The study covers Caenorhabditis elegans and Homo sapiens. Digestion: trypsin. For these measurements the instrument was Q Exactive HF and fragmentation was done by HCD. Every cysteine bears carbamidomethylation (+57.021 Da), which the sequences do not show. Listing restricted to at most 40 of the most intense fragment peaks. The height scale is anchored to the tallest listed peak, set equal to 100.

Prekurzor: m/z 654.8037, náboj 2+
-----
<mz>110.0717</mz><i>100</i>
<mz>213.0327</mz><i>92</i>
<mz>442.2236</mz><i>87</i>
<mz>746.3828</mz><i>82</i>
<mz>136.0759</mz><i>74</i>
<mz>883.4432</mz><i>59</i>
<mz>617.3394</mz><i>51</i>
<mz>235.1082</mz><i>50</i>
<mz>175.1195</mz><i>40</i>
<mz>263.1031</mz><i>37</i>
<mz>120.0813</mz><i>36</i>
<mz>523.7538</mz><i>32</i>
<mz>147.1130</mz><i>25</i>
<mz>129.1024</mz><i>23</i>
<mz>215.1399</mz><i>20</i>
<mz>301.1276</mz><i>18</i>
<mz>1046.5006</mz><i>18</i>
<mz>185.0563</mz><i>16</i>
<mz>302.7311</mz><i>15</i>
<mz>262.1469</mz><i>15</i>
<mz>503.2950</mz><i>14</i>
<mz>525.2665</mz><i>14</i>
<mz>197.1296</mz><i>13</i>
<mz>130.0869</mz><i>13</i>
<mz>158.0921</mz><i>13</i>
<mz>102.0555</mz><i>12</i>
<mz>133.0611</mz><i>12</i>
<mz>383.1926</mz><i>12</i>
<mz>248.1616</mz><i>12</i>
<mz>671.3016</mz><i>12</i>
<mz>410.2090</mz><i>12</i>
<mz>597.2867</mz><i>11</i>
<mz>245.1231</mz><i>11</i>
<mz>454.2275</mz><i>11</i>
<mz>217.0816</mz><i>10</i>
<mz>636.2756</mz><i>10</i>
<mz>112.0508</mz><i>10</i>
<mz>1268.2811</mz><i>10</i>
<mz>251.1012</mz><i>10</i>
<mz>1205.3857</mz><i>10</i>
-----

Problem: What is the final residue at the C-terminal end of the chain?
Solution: It is arginine (R).

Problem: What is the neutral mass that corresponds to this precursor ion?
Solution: Result 1307.593 Da; calc: (m/z − 1.00728) × 2.

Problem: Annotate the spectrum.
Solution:
* 102.0555 = imm(E)
* 110.0717 = imm(H)
* 120.0813 = imm(F)
* 136.0759 = imm(Y)
* 158.0921 = y1-NH3
* 175.1195 = y1
* 235.1082 = a2
* 245.1231 = y2-NH3
* 262.1469 = y2
* 263.1031 = b2
* 301.1276 = int(YH)
* 442.2236 = y8++
* 503.2950 = y5
* 523.7538 = y9++
* 597.2867 = y10++
* 617.3394 = y6
* 746.3828 = y7
* 883.4432 = y8
* 1046.5006 = y9

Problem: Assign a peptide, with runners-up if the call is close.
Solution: DFYHENAAVSR
Assignment confidence: secure

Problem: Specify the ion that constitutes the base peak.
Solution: The ion imm(H) accounts for m/z 110.0717: the immonium ion of histidine.

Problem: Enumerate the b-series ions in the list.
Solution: b2.